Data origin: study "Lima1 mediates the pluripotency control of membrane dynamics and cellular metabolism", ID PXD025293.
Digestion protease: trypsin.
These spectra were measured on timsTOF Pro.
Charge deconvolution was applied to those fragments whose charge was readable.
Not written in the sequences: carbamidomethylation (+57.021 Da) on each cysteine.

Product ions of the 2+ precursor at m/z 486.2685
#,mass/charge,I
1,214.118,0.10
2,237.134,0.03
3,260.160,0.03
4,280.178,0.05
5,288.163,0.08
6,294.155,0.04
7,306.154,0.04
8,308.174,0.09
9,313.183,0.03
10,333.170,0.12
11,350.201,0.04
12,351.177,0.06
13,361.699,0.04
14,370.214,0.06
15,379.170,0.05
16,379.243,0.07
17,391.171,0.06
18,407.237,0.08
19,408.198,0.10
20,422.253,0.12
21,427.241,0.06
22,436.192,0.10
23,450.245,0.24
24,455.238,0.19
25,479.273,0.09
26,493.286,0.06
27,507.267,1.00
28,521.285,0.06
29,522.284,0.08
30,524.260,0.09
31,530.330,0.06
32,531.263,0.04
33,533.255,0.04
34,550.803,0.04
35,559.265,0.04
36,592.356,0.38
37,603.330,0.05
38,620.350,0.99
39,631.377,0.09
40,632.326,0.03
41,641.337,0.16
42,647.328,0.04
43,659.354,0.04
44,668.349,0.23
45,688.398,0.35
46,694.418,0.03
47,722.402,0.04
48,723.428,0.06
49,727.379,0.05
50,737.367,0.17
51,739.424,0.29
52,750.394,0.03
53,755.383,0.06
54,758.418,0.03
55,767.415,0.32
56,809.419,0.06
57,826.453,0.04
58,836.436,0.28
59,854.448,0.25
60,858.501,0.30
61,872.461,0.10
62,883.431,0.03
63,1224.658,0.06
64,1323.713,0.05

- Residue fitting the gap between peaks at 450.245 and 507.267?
  It works out to 57.022, which fits glycine (G) (residue mass 57.021).

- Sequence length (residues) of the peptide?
  Residues: 9.

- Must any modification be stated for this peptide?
  None to report.

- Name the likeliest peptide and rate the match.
  VNVHGIFSV [0.99]

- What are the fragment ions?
  522.28: y5
659.35: y6 +H
758.42: y7 +V
872.46: y8 +N
214.12: b2 +VN
313.18: b3 +V
450.25: b4 +H
507.27: b5 +G
620.35: b6 +I
767.42: b7 +F
854.45: b8 +S
641.34: y6-H2O
603.33: b6-NH3
750.39: b7-NH3
836.44: b8-H2O
422.25: a4
479.27: a5
592.36: a6
739.42: a7
826.45: a8
237.13: int. VH
294.16: int. VHG
308.17: int. HGI
351.18: int. NVH
407.24: int. VHGI
408.20: int. NVHG
455.24: int. HGIF

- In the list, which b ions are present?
  b2, b3, b4, b5, b6, b7 and b8.

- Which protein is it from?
  Heat shock 70 kDa protein 4 (Hspa4, Q61316), residues 484 to 492.

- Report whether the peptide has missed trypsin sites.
  Count: 0.

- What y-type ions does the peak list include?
  y5, y6, y7 and y8.